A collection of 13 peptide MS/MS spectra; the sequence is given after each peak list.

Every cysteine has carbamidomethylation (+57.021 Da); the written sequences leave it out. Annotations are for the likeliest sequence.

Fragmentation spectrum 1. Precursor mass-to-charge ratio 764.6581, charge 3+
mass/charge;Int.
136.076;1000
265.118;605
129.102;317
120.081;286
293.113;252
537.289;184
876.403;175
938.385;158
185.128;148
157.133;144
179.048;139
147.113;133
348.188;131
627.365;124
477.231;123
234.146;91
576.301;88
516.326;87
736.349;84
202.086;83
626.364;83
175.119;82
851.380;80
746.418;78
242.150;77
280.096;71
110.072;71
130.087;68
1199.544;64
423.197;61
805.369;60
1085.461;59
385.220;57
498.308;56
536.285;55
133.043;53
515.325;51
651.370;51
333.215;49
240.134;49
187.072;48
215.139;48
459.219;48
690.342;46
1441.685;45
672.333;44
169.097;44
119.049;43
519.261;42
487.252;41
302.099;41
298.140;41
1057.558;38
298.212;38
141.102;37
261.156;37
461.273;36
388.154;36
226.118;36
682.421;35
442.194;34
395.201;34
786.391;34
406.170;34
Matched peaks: y1 (147.113); y2 (234.146); y3 (348.188); y4 (477.231); y5 (576.301); y8 (938.385); y9 (1085.461); b2 (293.113); y1-H2O (129.102); y1-NH3 (130.087); y4-H2O (459.219); a2 (265.118); int GE (187.072); int EDG (302.099); imm. F (120.081); imm. C(cam) (133.043); imm. Y (136.076)
Rank 1: YEEDGEKLENFSDCVENSK
How sure: 0.90
Could also be: none
Error: -0.5 ppm | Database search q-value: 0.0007 | Neutral mass: 2290.952 Da

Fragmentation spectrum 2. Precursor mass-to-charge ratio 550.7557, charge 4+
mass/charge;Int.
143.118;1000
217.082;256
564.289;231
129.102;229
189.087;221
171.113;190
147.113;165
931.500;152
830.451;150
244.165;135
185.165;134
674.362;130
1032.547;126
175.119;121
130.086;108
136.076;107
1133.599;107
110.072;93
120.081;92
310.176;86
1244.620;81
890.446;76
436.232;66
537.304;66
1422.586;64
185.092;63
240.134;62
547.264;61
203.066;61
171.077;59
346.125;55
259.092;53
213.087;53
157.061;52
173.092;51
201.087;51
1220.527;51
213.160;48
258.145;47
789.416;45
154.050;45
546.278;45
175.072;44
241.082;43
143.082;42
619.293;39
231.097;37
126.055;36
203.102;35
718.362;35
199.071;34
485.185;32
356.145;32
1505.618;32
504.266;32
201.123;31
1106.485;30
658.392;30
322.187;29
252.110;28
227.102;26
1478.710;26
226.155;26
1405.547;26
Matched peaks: y1 (175.119); y2 (322.187); y3 (436.232); y4 (564.289); b2 (203.066); b10 (1106.485); b11 (1220.527); b13 (1422.586); y4-H2O (546.278); y4-NH3 (547.264); b14-H2O (1505.618); a2 (175.072); imm. H (110.072); imm. F (120.081)
Rank 1: SDSSLDHHINNSDTIQNFR
How sure: 0.90
Could also be: none
Error: -0.2 ppm | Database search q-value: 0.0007 | Neutral mass: 2198.994 Da

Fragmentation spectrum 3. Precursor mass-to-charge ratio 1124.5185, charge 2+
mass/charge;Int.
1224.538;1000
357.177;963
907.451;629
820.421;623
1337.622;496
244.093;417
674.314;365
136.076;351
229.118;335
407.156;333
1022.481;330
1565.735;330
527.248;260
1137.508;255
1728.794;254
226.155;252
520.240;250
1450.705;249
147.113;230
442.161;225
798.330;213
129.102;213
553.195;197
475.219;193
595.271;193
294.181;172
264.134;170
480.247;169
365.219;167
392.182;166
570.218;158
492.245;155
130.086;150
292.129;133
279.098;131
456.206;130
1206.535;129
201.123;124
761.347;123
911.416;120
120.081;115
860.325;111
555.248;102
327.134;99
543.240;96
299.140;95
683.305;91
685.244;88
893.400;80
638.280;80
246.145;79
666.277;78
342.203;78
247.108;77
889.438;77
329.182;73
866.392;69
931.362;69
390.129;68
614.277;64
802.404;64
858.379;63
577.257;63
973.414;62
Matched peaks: y1 (147.113); y2 (294.181); y3 (365.219); y4 (480.247); y5 (595.271); y7 (820.421); y8 (907.451); y9 (1022.481); y10 (1137.508); y11 (1224.538); y12 (1337.622); y13 (1450.705); y14 (1565.735); y15 (1728.794); b2 (229.118); b3 (357.177); b4 (520.240); b5 (683.305); b6 (798.330); b7 (911.416); y1-H2O (129.102); y1-NH3 (130.086); y5-H2O (577.257); y7-H2O (802.404); y8-H2O (889.438); y11-H2O (1206.535); b5-NH3 (666.277); b7-H2O (893.400); a2 (201.123); a3 (329.182); a4 (492.245); int PK (226.155); int DQ (244.093); int QY-CO (264.134); int YD (279.098); int QY (292.129); int YY-CO (299.140); int YY (327.134); int DLL (342.203); int YDL (392.182); int DQY (407.156); int YYD (442.161); int PKDD (456.206); int PKDDA (527.248); int YYDL (555.248); int DQYY (570.218); int PKDDAF (674.314); imm. F (120.081); imm. Y (136.076)
Rank 1: IDQYYDLLSDDSPKDDAFK
How sure: 0.99
Could also be: none
Error: +0.2 ppm | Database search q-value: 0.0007 | Neutral mass: 2247.022 Da

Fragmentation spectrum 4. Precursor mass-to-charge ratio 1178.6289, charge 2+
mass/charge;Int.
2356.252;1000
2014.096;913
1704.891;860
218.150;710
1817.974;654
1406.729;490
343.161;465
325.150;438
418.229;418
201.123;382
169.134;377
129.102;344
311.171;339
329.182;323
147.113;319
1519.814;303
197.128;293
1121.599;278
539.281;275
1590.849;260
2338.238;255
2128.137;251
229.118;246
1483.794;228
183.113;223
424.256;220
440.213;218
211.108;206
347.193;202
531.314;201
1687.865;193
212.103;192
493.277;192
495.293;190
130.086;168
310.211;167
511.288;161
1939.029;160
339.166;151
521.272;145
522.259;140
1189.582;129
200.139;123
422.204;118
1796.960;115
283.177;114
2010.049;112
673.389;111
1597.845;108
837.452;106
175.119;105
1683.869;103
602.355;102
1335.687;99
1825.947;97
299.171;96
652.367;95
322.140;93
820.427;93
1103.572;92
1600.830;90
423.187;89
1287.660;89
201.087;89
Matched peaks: y1 (147.113); y2 (218.150); y3 (347.193); y4 (418.229); y5 (531.314); y6 (602.355); y7 (673.389); y10 (1121.599); y12 (1335.687); y13 (1406.729); y14 (1519.814); y15 (1590.849); y16 (1704.891); y17 (1817.974); y19 (2014.096); y20 (2128.137); b2 (229.118); b3 (343.161); b4 (440.213); b5 (539.281); b6 (652.367); b8 (837.452); b15 (1683.869); b17 (1825.947); b18 (1939.029); b19 (2010.049); y1-H2O (129.102); y1-NH3 (130.086); y2-H2O (200.139); y3-H2O (329.182); y16-NH3 (1687.865); b2-H2O (211.108); b3-H2O (325.150); b4-H2O (422.204); b4-NH3 (423.187); b5-H2O (521.272); b5-NH3 (522.259); b8-NH3 (820.427); a2 (201.123); a5 (511.288); prec (2356.252); int PV-CO (169.134); int PV (197.128); int EA (201.087); int NP (212.103); int INA (299.171); int PVI (310.211); int VNP (311.171); int NPVI (424.256); int PVINA (495.293)
Rank 1: EVNPVINAIAVDRYEAALAEAK
How sure: 0.99
Could also be: none
Error: -0.1 ppm | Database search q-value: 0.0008 | Neutral mass: 2355.243 Da

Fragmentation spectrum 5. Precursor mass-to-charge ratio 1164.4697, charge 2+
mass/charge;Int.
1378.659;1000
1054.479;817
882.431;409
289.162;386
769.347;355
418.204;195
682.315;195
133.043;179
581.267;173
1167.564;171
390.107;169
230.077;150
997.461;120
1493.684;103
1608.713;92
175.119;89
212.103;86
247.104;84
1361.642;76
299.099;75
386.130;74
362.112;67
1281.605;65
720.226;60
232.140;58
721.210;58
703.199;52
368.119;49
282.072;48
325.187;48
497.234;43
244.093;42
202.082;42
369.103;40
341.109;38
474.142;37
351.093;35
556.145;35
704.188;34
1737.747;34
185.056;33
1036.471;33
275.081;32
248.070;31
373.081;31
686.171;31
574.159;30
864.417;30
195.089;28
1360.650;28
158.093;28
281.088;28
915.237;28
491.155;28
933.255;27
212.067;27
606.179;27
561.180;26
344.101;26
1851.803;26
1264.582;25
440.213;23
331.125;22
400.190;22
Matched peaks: y1 (175.119); y2 (232.140); y3 (289.162); y4 (418.204); y5 (581.267); y6 (682.315); y7 (769.347); y8 (882.431); y9 (997.461); y10 (1054.479); y11 (1167.564); y12 (1281.605); y13 (1378.659); y14 (1493.684); y15 (1608.713); y16 (1737.747); y17 (1851.803); b2 (230.077); b3 (390.107); b6 (720.226); y1-NH3 (158.093); y4-H2O (400.190); y8-H2O (864.417); y10-H2O (1036.471); y12-NH3 (1264.582); y13-H2O (1360.650); y13-NH3 (1361.642); b2-H2O (212.067); b3-NH3 (373.081); b5-NH3 (574.159); b6-NH3 (703.199); b8-NH3 (933.255); a2 (202.082); a3 (362.112); int PN (212.103); int NE (244.093); int CS (248.070); int NC (275.081); int PNI (325.187); int SNE (331.125); int DPNI (440.213); int CSNE (491.155); int PNIGD (497.234); imm. C(cam) (133.043)
Rank 1: DNCSNEDDPNIGDLSTYEGGR
How sure: 0.99
Could also be: none
Error: +0.2 ppm | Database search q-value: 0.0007 | Neutral mass: 2326.925 Da

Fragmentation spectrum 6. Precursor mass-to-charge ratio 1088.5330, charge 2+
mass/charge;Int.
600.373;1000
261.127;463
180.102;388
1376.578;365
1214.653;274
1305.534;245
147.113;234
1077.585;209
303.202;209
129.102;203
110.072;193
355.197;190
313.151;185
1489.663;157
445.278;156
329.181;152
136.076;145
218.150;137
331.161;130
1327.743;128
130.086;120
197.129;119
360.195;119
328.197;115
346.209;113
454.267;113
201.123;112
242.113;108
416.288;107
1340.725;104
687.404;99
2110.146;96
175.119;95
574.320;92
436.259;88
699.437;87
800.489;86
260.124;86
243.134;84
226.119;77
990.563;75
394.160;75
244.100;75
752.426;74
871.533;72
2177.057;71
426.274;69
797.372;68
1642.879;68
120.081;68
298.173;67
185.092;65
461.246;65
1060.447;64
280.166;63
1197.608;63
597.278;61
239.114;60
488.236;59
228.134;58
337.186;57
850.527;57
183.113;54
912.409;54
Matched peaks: y1 (147.113); y2 (218.150); y3 (346.209); y4 (445.278); y5 (574.320); y6 (687.404); y7 (800.489); y8 (871.533); b3 (260.124); b4 (331.161); b8 (797.372); b9 (912.409); b12 (1305.534); b13 (1376.578); b14 (1489.663); y1-H2O (129.102); y1-NH3 (130.086); y2-NH3 (201.123); y3-H2O (328.197); y3-NH3 (329.181); b3-H2O (242.113); b4-H2O (313.151); imm. H (110.072); imm. F (120.081)
Rank 1: SATAVTHEDFMDAILEVQAK
How sure: 0.99
Could also be: none
Error: -0.2 ppm | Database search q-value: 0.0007 | Neutral mass: 2175.051 Da

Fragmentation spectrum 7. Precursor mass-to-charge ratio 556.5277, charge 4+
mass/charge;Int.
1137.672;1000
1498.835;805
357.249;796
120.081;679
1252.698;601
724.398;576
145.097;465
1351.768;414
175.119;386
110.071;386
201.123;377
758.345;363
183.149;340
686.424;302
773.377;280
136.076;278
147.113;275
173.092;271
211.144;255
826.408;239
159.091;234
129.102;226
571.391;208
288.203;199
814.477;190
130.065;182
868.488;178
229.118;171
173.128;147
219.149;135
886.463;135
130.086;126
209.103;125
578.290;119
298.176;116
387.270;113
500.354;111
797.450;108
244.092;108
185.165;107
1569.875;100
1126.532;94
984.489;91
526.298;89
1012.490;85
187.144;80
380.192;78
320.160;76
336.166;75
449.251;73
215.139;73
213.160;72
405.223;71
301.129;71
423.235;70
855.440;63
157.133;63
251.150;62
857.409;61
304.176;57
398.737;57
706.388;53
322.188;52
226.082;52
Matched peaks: y1 (147.113); y4 (526.298); y6 (724.398); y7 (855.440); y8 (984.489); b2 (211.144); y1-H2O (129.102); y1-NH3 (130.086); y6-H2O (706.388); a2 (183.149); imm. H (110.071); imm. Y (136.076); imm. W (159.091)
Rank 1: LPIYHSLDWNEMPTHLEK
How sure: 0.90
Could also be: none
Error: -0.6 ppm | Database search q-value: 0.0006 | Neutral mass: 2222.082 Da

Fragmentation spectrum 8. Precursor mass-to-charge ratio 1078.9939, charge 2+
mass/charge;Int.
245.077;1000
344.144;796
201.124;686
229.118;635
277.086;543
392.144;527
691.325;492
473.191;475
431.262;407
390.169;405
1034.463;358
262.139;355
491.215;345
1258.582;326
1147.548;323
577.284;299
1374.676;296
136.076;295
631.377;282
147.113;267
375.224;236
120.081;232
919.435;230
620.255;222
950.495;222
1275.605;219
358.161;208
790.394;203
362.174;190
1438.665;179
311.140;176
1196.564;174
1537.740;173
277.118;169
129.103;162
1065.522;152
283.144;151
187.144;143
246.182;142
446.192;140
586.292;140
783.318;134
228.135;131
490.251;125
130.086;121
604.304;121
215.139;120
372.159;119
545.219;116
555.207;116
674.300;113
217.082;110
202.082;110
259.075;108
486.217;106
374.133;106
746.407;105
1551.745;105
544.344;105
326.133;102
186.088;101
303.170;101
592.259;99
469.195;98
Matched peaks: y1 (147.113); y2 (262.139); y3 (375.224); y4 (490.251); y5 (577.284); y6 (691.325); y7 (790.394); y8 (919.435); y9 (1034.463); y10 (1147.548); y11 (1275.605); y12 (1374.676); y13 (1537.740); b2 (229.118); b3 (344.144); b4 (473.191); b5 (620.255); b6 (783.318); y1-H2O (129.103); y1-NH3 (130.086); y6-NH3 (674.300); y11-NH3 (1258.582); b3-H2O (326.133); a2 (201.124); a5 (592.259); int NS (202.082); int DE-CO (217.082); int VQ (228.135); int DE (245.077); int EF (277.118); int FY-CO (283.144); int FY (311.140); int LDE (358.161); int DEF-H2O (374.133); int DEF (392.144); int QLDE (486.217); int DEFY (555.207); imm. F (120.081); imm. Y (136.076)
Rank 1: DLDEFYVQLDEVNSDLDK
How sure: 0.99
Could also be: none
Error: -3.0 ppm | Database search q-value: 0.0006 | Neutral mass: 2155.973 Da

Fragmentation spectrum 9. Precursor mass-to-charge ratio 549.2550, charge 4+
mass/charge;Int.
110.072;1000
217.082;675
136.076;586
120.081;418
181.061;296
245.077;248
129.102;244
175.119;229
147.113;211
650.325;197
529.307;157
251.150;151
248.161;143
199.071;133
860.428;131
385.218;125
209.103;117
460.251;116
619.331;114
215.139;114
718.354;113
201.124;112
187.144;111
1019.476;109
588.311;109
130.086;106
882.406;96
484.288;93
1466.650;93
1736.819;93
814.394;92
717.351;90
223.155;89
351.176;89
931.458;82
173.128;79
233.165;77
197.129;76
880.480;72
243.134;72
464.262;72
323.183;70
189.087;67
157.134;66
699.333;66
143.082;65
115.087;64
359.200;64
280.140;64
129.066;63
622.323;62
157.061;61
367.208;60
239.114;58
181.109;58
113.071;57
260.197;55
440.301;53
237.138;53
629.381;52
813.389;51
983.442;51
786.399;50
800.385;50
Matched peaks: y1 (147.113); y2 (248.161); y3 (385.218); y4 (484.288); y7 (860.428); y8 (931.458); y14 2+ (800.385); y15 (1736.819); b2 (245.077); y1-H2O (129.102); y1-NH3 (130.086); y3-H2O (367.208); a2 (217.082); int AAH (280.140); int AAAH (351.176); imm. H (110.072); imm. F (120.081)
Rank 1: DEAAAHLASMEHAFNDVHTK
How sure: 0.90
Could also be: none
Error: -0.0 ppm | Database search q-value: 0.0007 | Neutral mass: 2192.991 Da

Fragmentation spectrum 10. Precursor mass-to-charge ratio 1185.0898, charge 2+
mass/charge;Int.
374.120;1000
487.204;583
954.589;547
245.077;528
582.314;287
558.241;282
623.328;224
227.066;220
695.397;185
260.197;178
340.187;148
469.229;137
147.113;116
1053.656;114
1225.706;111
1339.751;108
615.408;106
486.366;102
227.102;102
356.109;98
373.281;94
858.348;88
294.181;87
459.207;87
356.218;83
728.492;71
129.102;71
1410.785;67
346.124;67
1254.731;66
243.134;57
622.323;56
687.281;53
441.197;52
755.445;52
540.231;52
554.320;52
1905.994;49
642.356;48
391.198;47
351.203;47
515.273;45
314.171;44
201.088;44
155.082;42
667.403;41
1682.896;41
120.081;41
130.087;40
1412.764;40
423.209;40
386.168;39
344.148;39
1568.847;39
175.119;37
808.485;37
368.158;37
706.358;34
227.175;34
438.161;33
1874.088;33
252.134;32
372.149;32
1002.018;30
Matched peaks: y1 (147.113); y2 (260.197); y3 (373.281); y4 (486.366); y5 (615.408); y6 (728.492); y8 (954.589); y9 (1053.656); y11 (1225.706); y12 (1339.751); y13 (1410.785); y15 (1568.847); y16 (1682.896); b2 (245.077); b3 (374.120); b4 (487.204); b5 (558.241); b6 (687.281); b8 (858.348); y1-H2O (129.102); y1-NH3 (130.087); b2-H2O (227.066); b3-H2O (356.109); b5-H2O (540.231); a3 (346.124); a4 (459.207); int AE (201.088); int PE (227.102); int LI (227.175); int EI (243.134); int EIA (314.171); int PEI (340.187); int IEL (356.218); int AENG (372.149); int NGDV (386.168); int DVPE (441.197); int PEIE (469.229); int PEIEL (582.314); int PEIELI (695.397)
Rank 1: [Acetyl]-SDEIAENGTANGDVPEIELIIK
How sure: 0.99
Could also be: none
Error: +0.2 ppm | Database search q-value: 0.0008 | Neutral mass: 2368.165 Da

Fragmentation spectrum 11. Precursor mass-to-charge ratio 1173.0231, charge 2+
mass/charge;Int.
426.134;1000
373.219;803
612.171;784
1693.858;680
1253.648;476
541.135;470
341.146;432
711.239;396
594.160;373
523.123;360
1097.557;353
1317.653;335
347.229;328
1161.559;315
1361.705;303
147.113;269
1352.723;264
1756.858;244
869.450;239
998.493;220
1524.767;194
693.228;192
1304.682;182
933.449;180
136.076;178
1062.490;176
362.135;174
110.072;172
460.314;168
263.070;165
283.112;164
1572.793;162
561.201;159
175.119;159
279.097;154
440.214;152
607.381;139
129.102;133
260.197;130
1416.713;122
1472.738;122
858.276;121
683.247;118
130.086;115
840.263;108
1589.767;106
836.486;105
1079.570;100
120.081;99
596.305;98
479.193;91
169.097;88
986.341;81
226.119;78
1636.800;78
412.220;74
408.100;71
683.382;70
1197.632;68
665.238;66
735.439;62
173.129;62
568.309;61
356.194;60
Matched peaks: y1 (175.119); y3 (373.219); y8 (933.449); y9 (1062.490); y10 (1161.559); y12 (1317.653); y13 (1416.713); y17 (1756.858); b2 (279.097); b3 (426.134); y3-NH3 (356.194); y6-CH4SO (683.382); y8-CH4SO (869.450); y9-CH4SO (998.493); y10-CH4SO (1097.557); y12-CH4SO (1253.648); y13-CH4SO (1352.723); y15-CH4SO (1524.767); b3-CH4SO (362.135); int PAG (226.119); int PAGD (341.146); int PAGDV (440.214); imm. Y (136.076)
Rank 1: YDM[Oxidation]YPAGDVGVVEGEM[Oxidation]NIPTR
How sure: 0.99
Could also be: none
Error: -1.5 ppm | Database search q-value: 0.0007 | Neutral mass: 2344.032 Da

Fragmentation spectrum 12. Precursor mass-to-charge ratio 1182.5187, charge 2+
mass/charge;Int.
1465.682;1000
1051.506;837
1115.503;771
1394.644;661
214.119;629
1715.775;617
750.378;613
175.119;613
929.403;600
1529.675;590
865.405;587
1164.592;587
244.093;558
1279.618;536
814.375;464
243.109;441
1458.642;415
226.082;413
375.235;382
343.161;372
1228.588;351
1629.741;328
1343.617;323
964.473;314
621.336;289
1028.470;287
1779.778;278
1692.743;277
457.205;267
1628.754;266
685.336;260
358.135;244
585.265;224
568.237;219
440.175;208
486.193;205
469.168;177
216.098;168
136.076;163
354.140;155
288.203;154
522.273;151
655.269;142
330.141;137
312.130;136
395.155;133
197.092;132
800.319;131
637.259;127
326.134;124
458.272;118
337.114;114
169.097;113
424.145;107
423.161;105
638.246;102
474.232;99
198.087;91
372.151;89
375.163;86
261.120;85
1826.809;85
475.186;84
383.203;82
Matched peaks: y1 (175.119); y2 (288.203); y3 (375.235); y4 (522.273); y5 (685.336); y6 (814.375); y7 (929.403); y8 (1028.470); y9 (1115.503); y10 (1228.588); y11 (1343.617); y12 (1458.642); y13 (1529.675); y14 (1692.743); y15 (1779.778); b2 (214.119); b3 (343.161); b4 (457.205); b5 (585.265); y4-CH4SO (458.272); y5-CH4SO (621.336); y6-CH4SO (750.378); y7-CH4SO (865.405); y8-CH4SO (964.473); y9-CH4SO (1051.506); y10-CH4SO (1164.592); y11-CH4SO (1279.618); y12-CH4SO (1394.644); y13-CH4SO (1465.682); y14-CH4SO (1628.754); y15-CH4SO (1715.775); b2-NH3 (197.092); b3-NH3 (326.134); b4-NH3 (440.175); b5-NH3 (568.237); b6-NH3 (655.269); int QS-H2O (198.087); int QS (216.098); int NE-H2O (226.082); int NQ (243.109); int NE (244.093); int NQS-H2O (312.130); int NQS (330.141); int ENQ-H2O (354.140); int NEN (358.135); int ENQ (372.151); int NENQ (486.193); imm. Y (136.076)
Rank 1: VNENQSYADDLSVDEYM[Oxidation]SIR
How sure: 0.99
Could also be: none
Error: +0.2 ppm | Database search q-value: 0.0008 | Neutral mass: 2363.023 Da

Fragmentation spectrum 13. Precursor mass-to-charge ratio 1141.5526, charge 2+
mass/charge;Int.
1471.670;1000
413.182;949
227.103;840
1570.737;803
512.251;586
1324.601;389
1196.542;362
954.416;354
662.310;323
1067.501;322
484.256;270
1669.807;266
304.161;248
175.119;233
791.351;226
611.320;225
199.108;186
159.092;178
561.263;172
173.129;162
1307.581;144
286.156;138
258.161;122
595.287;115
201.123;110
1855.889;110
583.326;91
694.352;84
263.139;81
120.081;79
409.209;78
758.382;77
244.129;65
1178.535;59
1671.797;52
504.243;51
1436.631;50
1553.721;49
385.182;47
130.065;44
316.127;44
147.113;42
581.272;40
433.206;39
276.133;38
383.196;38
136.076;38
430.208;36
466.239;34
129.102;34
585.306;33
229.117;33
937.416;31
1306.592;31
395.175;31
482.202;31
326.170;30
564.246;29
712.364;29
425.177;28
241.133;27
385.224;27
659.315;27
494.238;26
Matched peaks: y1 (175.119); y2 (304.161); y3 (433.206); y4 (504.243); y5 (561.263); y6 (662.310); y7 (791.351); y8 (954.416); y9 (1067.501); y10 (1196.542); y11 (1324.601); y12 (1471.670); y13 (1570.737); y14 (1669.807); y15 (1855.889); b2 (201.123); b6 (712.364); y10-H2O (1178.535); y11-H2O (1306.592); y11-NH3 (1307.581); y13-NH3 (1553.721); b4-H2O (409.209); b5-H2O (595.287); b6-H2O (694.352); a2 (173.129); int PE-CO (199.108); int PE (227.103); int WV-CO (258.161); int FQ (276.133); int WV (286.156); int EW (316.127); int WVV (385.224); int PEW (413.182); int PEWV (512.251); int PEWVV (611.320); int PEWVVF (758.382); imm. F (120.081); imm. Y (136.076); imm. W (159.092)
Rank 1: SIPEWVVFQELYETGAEER
How sure: 0.99
Could also be: none
Error: +0.2 ppm | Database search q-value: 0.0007 | Species: Spodoptera frugiperda | Neutral mass: 2281.091 Da

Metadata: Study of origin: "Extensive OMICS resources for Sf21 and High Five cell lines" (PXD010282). The study's record names Spodoptera frugiperda and Trichoplusia ni. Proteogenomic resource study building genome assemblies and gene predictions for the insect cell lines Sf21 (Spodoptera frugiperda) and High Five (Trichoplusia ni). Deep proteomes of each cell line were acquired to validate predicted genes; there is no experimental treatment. Digestion enzyme: trypsin. Charge deconvolution was applied to those fragments whose charge was readable.